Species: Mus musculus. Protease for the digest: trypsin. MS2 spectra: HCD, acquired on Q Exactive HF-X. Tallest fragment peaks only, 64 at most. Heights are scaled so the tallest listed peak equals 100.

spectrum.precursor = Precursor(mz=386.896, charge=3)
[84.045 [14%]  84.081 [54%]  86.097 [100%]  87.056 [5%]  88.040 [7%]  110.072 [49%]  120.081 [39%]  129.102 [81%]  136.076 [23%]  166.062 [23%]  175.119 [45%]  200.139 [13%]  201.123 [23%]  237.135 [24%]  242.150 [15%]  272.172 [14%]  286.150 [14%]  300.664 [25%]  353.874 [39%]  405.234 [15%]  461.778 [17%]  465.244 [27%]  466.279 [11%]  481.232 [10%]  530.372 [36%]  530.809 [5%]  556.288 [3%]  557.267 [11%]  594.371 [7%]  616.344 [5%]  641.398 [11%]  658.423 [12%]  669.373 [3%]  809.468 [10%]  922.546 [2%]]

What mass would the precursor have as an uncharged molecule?
Neutral mass: 1157.666 Da; formula: (m/z − 1.00728) × 3.

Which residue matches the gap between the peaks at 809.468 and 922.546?
The gap equals 113.078 and corresponds to leucine or isoleucine (L/I), which has a residue mass of 113.084.

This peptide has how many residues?
Length: 9 residues.

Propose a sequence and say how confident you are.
{"VHLSQKYKR": "99%"}

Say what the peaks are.
175.119 is y1, 466.279 is y3, 594.371 is y4, 809.468 is y6, 405.234 is y6^2, 922.546 is y7, 461.778 is y7^2, 353.874 is y8^3, 237.135 is b2, 84.045 is imm Q-17, 84.081 is imm K-17, 86.097 is imm L/I, 110.072 is imm H, 136.076 is imm Y